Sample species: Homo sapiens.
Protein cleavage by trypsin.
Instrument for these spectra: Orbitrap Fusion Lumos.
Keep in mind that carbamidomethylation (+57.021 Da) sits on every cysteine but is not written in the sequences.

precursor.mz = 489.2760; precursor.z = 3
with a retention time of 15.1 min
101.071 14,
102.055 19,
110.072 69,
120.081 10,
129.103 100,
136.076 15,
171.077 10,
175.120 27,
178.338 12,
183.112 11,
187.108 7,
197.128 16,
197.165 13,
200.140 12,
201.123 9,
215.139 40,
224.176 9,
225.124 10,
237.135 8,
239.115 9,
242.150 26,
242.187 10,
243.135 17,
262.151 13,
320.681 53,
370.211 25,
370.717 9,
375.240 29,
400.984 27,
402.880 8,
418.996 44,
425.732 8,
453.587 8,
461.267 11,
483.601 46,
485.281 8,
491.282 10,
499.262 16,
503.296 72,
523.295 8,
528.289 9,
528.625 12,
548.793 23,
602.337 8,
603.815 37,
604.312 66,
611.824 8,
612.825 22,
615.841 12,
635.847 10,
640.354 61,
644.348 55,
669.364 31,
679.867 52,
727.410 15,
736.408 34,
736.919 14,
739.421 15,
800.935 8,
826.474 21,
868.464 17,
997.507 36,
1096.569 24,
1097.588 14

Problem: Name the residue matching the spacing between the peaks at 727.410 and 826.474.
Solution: The residue mass of valine (V) is 99.068, which matches the gap of 99.064.

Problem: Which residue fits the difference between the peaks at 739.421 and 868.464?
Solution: The gap amounts to 129.043; the matching residue is glutamate (E) at residue mass 129.043.

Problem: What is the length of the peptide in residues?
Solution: It has 12 residues.

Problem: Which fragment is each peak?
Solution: 175.120 is y_1 +R, 262.151 is y_2 +S, 375.240 is y_3 +L, 503.296 is y_4 +Q, 640.354 is y_5 +H, 320.681 is y_5(2+), 739.421 is y_6 +V, 370.211 is y_6(2+), 868.464 is y_7 +E, 997.507 is y_8 +E, 499.262 is y_8(2+), 1096.569 is y_9 +V, 548.793 is y_9(2+), 612.825 is y_10(2+) +Q, 669.364 is y_11(2+) +L, 242.187 is b_2 +KL, 727.410 is b_6, 826.474 is b_7 +V, 485.281 is y_4-H2O, 425.732 is y_7-H2O(2+), 603.815 is y_10-H2O(2+), 604.312 is y_10-NH3(2+), 224.176 is b_2-H2O, 483.601 is parent-NH3(3+), 183.112 is LS-H2O internal, 201.123 is LS internal, 237.135 is VH internal, 242.150 is LQ internal, 101.071 is imm(Q), 102.055 is imm(E), 110.072 is imm(H)

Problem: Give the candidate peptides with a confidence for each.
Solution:
- KLQVEEVHQLSR | near certain

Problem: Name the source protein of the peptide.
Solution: Diablo IAP-binding mitochondrial protein (DIABLO, Q9NR28), residues 191 to 202.

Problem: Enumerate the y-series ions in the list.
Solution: y1, y2, y3, y4, y5, y6, y7, y8, y9, y10 and y11.

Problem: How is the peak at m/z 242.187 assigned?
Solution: The m/z 242.187 peak is b_2, meaning the first 2 residues (KL), charge 1+.

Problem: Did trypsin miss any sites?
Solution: 1; cleavage was missed after K1.